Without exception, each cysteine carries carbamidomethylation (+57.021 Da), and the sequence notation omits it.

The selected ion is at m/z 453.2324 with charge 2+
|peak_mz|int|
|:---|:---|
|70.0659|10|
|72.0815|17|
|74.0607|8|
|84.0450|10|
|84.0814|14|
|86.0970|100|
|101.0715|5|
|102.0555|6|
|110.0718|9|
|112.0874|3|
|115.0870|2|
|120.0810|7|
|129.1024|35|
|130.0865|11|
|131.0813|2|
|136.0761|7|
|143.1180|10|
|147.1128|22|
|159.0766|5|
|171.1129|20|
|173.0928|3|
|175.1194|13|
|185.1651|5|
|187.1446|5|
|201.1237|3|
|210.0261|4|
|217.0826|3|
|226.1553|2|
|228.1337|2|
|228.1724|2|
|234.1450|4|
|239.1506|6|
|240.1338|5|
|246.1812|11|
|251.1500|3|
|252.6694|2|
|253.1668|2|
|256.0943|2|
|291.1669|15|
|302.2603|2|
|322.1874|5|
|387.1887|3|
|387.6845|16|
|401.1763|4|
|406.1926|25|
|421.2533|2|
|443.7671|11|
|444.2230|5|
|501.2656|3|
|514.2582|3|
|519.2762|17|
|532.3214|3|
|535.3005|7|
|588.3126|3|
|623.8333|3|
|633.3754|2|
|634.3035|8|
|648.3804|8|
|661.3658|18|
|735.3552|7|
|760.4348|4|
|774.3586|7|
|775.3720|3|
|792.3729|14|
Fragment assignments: 147.1128 is y1 +K, 234.1450 is y2 +S, 291.1669 is y3 +G, 406.1926 is y4 +N(deam), 519.2762 is y5 +I, 634.3035 is y6 +D, 735.3552 is y7 +T, 792.3729 is y8 +G, 171.1129 is b2 +LG, 387.1887 is b4 +TD, 129.1024 is y1-H2O, 130.0865 is y1-NH3, 501.2656 is y5-H2O, 774.3586 is y8-H2O, 387.6845 is y8-H2O++, 143.1180 is a2, 444.2230 is precursor-H2O++, 131.0813 is int GT-CO, 159.0766 is int GT, 217.0826 is int TD, 74.0607 is immonium T, 84.0814 is immonium K-NH3, 86.0970 is immonium L/I
Candidate sequences:
* LGTDIN(deam)GSK (99%)
Mods: deamidation on N6
Cleavages seen: 8 of 8
Protein: Mitochondrial import inner membrane translocase subunit TIM22 (TIM22, D7FZK2)
Residues: 133-141
Species: Ectocarpus siliculosus
Observed mass: 904.450 Da

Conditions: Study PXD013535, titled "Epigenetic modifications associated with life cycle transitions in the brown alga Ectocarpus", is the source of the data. The sample is from Ectocarpus siliculosus. Sample details: strain: Ec32; material: histones from isolated nuclei; extract: acid-extracted histones, SDS-PAGE gel band, protease digest. Protein cleavage by trypsin. Mass spectrometer: Q Exactive HF-X. Fragmentation method: HCD.